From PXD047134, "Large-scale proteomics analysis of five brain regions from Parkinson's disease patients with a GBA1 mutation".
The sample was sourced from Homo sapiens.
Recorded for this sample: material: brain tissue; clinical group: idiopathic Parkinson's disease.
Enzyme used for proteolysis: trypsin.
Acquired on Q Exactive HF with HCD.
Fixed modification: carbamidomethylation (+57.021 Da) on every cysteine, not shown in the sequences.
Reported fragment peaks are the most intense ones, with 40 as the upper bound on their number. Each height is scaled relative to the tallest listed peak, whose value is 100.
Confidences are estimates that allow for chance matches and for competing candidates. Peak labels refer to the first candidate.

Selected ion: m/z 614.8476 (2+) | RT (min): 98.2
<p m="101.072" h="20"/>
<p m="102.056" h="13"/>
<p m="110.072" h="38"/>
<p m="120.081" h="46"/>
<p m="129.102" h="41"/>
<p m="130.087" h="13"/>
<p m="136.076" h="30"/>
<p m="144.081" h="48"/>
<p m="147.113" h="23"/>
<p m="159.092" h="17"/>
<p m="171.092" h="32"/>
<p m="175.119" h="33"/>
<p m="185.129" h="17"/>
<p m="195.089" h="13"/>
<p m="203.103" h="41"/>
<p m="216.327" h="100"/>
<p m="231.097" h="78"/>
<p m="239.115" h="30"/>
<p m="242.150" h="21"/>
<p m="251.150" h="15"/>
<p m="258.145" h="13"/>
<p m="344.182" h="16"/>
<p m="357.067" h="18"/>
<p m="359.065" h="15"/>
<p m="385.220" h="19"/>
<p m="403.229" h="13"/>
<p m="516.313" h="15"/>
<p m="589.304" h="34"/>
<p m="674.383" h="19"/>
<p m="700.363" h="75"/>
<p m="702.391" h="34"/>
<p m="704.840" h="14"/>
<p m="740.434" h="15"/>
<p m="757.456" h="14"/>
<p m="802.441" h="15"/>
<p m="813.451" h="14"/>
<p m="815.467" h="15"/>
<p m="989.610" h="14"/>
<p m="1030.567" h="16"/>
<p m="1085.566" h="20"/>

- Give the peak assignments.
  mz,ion
101.072,immonium Q
102.056,immonium E
129.102,y(1)-18
130.087,y(1)-17
147.113,y(1)
203.103,a(2)
231.097,b(2)
258.145,y(2)-17
344.182,b(3)
385.220,y(3)-18
403.229,y(3)
516.313,y(4)
740.434,y(6)-17
757.456,y(6)

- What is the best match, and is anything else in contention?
  TELQQLIQQK
Assignment confidence: 0.99

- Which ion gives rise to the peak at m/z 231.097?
  That peak, m/z 231.097, is b(2): the first 2 residues (TE), charge 1+.